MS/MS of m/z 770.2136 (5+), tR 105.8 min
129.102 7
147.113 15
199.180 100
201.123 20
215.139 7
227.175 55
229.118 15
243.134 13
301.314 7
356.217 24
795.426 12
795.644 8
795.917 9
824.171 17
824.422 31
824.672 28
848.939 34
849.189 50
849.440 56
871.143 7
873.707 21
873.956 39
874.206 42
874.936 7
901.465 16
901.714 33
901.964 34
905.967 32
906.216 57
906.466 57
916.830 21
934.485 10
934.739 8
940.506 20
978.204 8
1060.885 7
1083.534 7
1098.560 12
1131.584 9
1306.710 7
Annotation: y1 147.11 | y22³⁺ 871.14 | y23³⁺ 916.83 | y24³⁺ 940.51 | y25³⁺ 978.20 | y28³⁺ 1098.56 | y29³⁺ 1131.58 | b2 227.18 | b3 356.22 | y1-H2O 129.10 | a2 199.18
Rank 1: LLEVVDDMLAHDIAQLMVLVRQEETQRPVQMVK [90%]
Modified residues: none
Mass error: +2.9 ppm
Intensity explained: 29%
Bonds covered: 9 of 32
Protein: EH domain-containing protein 3 (Ehd3, Q9QXY6)
Position in protein: 378-410
Species: Mus musculus
Measured neutral mass: 3846.032 Da

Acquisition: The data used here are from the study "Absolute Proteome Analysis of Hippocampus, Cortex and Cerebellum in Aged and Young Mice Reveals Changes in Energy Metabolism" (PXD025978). The sample was sourced from Mus musculus. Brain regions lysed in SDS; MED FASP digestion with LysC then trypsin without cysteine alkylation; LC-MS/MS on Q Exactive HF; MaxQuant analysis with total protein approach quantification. Experimental condition: strain: C57BL/10J; extract: SDS lysate, MED FASP LysC and trypsin digest. Proteins were cut into peptides with trypsin. Fragmentation by HCD; spectra measured on Q Exactive HF.